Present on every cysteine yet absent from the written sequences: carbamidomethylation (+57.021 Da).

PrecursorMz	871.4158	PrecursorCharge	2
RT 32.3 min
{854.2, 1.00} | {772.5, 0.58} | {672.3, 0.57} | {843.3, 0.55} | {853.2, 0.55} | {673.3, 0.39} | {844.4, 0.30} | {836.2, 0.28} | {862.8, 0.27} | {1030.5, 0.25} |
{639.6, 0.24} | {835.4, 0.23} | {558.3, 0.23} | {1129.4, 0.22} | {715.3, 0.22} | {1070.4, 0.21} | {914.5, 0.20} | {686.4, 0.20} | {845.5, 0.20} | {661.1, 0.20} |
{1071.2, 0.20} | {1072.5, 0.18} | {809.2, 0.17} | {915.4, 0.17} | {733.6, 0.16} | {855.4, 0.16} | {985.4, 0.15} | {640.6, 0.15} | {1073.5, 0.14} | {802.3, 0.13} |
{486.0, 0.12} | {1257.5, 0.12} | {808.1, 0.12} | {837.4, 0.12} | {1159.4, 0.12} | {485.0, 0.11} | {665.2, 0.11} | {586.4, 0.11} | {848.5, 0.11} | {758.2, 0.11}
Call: VVDGPN(+0.98)SSAAGNPDEIAK, probable
Modifications: deamidation on N6
Theoretical neutral mass: 1740.8166 Da
Mass error: +0.2 ppm
Share of listed intensity explained: 34%
Bond coverage: 8 of 17
Neutral mass: 1740.817 Da
Annotation: 672.3 is y6, 686.4 is y14++, 772.5 is y16++, 843.3 is y8, 844.4 is y8 isotope, 914.5 is y9, 985.4 is y10, 1070.4 is b12, 1072.5 is y11, 1073.5 is y11 isotope, 1159.4 is y12, 1257.5 is y13-NH3

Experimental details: Digested with trypsin. Tandem mass spectra were obtained by CID. MS2 resolution: low (0.5 m/z tolerance).